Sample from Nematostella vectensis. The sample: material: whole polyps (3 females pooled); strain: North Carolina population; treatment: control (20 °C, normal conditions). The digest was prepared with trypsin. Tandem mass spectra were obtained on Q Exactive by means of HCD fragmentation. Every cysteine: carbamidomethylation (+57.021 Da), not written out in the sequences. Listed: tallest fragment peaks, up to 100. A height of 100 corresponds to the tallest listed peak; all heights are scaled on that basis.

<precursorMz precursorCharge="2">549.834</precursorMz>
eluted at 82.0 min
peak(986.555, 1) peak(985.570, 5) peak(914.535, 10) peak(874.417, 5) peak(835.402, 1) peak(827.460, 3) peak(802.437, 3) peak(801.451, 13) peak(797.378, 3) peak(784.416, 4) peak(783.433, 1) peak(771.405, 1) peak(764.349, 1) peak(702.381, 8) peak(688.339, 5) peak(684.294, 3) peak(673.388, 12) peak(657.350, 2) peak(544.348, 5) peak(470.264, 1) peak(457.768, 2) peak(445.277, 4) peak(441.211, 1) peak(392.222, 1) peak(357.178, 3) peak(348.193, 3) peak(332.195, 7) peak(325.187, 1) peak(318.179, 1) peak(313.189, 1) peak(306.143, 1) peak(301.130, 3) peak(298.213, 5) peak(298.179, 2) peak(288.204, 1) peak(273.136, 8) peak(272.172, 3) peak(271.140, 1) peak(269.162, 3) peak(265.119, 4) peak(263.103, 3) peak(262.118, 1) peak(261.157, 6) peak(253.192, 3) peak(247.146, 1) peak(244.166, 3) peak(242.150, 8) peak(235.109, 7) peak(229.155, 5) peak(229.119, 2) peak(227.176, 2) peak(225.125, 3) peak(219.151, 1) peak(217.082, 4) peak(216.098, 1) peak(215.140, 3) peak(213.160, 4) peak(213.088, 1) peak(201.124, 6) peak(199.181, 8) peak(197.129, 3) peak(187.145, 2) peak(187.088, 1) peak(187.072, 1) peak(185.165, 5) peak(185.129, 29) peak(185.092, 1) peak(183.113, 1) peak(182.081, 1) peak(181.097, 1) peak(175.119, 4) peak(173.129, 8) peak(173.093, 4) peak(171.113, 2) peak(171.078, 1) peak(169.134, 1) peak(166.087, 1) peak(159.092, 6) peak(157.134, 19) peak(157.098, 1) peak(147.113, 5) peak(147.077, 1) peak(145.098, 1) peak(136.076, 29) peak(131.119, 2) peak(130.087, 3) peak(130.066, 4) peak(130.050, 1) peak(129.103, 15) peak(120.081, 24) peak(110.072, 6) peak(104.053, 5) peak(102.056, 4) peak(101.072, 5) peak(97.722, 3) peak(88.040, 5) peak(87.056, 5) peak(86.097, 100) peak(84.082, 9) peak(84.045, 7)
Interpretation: LALQEVIANK (confident)
Modifications: none | Bond coverage: 9 of 9 | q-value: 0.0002 | Protein match: Purple acid phosphatase (NEMVEDRAFT_v1g136508, A7SXA0) | Measured neutral mass: 1097.653 Da
Assigned peaks:
86.097 → Imm-L/I
185.129 → b2
157.134 → a2
129.103 → y1-H2O
801.451 → y7
673.388 → y6
914.535 → y8
84.082 → Imm-K-NH3
242.150 → int(LQ)
84.045 → Imm-E-H2O
332.195 → y3
201.124 → int(EV-CO)
261.157 → y2
87.056 → Imm-N
298.213 → b3
101.072 → Imm-Q
147.113 → y1
544.348 → y5
985.570 → y9
185.165 → int(VI-CO)
445.277 → y4
102.056 → Imm-E
213.160 → int(VI)
784.416 → y7-NH3
357.178 → int(QEV)
130.087 → y1-NH3
229.119 → int(EV)
457.768 → y8 2+
783.433 → y7-H2O
313.189 → int(ALQ)
392.222 → y7-H2O 2+
470.264 → int(LQEV)